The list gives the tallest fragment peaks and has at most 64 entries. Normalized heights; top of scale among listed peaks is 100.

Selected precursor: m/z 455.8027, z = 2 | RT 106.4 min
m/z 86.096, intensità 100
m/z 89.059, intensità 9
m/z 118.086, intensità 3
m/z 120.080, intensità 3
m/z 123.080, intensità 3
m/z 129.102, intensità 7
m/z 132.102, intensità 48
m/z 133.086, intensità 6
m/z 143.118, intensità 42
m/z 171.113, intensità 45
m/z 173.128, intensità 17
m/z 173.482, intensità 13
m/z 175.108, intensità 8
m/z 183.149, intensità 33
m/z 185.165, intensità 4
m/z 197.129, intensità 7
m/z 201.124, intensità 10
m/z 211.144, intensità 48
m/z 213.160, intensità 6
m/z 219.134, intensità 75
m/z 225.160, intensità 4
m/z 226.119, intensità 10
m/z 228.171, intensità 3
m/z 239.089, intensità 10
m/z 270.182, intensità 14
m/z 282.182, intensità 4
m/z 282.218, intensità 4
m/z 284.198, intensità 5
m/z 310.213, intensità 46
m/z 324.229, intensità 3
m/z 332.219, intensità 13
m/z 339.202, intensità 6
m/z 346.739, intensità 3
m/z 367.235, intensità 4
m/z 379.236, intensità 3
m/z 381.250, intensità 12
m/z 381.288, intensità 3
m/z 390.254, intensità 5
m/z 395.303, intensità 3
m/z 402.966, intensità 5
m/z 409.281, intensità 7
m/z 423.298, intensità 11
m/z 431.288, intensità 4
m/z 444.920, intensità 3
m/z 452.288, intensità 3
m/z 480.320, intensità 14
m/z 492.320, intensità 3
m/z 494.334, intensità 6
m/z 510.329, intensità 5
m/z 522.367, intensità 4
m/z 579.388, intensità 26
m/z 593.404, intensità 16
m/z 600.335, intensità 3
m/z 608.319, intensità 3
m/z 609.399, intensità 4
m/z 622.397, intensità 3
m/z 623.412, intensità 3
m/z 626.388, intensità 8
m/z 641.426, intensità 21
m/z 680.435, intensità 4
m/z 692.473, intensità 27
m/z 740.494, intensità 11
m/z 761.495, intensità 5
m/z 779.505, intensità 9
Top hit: AVVPIVISL
Chance of being right: 0.99
Mods: none | Calculated monoisotopic mass: 909.5899 Da | Backbone bonds with an ion: 7 of 8 | Protein's organism: Homo sapiens
Ions assigned:
86.10	immonium L/I
132.10	y1
143.12	a2
171.11	b2
183.15	internal-PI-CO
185.17	internal-IV-CO
197.13	internal-VP
201.12	y2-H2O
211.14	internal-PI
213.16	internal-IV
219.13	y2
270.18	b3
310.21	internal-VPI
332.22	y3
367.24	b4
409.28	internal-VVPI
423.30	internal-PIVI
431.29	y4
480.32	b5
510.33	internal-PIVIS
579.39	b6
623.41	y6-H2O
641.43	y6
692.47	b7
740.49	y7
761.50	b8-H2O
779.51	b8
Probable co-eluting peptide: GLIPQLIGV (2+), giving y1 118.09, y2 175.11, b3 284.20, b4 381.25, b6 622.40, y6 626.39

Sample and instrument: The origin of the sample is Homo sapiens. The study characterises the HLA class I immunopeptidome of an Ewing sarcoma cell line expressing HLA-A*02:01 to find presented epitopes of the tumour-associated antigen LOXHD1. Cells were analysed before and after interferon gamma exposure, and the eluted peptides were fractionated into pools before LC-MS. The sample: run type: fraction series; strain: SK-N-MC expressing HLA-A*02:01; material: cells; health: Ewing sarcoma; treatment: interferon gamma; dose: 100 IU/mL; time: 24 h; extract: HLA class I peptides (bb7.2 immunoprecipitation); fraction: 6. A protease was not used on the sample before the peptides were measured. Instrument: Orbitrap Fusion; fragmentation: HCD.